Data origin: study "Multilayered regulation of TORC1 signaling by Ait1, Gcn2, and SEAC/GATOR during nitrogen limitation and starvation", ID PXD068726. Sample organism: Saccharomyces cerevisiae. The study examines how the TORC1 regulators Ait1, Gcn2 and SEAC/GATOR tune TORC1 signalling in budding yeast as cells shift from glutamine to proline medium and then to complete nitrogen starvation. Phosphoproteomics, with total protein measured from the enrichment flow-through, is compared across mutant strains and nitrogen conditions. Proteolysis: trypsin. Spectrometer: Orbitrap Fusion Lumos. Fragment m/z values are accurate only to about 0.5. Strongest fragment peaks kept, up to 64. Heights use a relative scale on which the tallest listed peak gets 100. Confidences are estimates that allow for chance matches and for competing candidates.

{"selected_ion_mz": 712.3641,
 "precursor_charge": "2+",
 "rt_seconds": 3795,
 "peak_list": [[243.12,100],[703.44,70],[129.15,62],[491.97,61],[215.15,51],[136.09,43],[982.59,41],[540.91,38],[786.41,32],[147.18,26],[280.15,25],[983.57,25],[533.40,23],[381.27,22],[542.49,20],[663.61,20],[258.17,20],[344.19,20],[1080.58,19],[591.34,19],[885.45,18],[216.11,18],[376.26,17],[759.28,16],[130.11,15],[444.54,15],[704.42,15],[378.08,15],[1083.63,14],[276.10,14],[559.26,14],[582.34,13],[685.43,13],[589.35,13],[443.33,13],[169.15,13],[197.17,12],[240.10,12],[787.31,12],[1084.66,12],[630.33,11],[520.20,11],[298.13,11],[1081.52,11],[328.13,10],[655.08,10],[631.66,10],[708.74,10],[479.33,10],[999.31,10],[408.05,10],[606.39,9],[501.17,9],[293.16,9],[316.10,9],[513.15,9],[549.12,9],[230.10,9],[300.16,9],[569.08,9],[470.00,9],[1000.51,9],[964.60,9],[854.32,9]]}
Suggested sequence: IETPVT(ph)PTETKK - 0.99
Mods: phosphorylation on T6 | Elemental formula: C59H103N14O24P | Calculated monoisotopic mass: 1422.7007 Da | Precursor mass error: +9.1 ppm | Cleavages seen: 5 of 11 | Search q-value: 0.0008 | Protein: Coronin-like protein (CRN1, Q06440) | Location: 515-526 | Protein's organism: Saccharomyces cerevisiae
Matched peaks:
m/z 243.12: b2
m/z 129.15: y1-H2O
m/z 491.97: y9-H3PO4++
m/z 215.15: a2
m/z 982.59: y9-H3PO4
m/z 540.91: y9++
m/z 786.41: y7-H3PO4
m/z 147.18: y1
m/z 542.49: y10-H3PO4++
m/z 663.61: p-H3PO4++
m/z 258.17: y2-NH3
m/z 344.19: b3
m/z 1080.58: y9
m/z 591.34: y10++
m/z 885.45: y8-H3PO4
m/z 376.26: y3
m/z 1083.63: y10-H3PO4
m/z 685.43: y6-H2O
m/z 589.35: y5-NH3
m/z 787.31: y7-H3PO4 13C
m/z 1084.66: y10-H3PO4 13C
m/z 1081.52: y9 13C
m/z 606.39: y5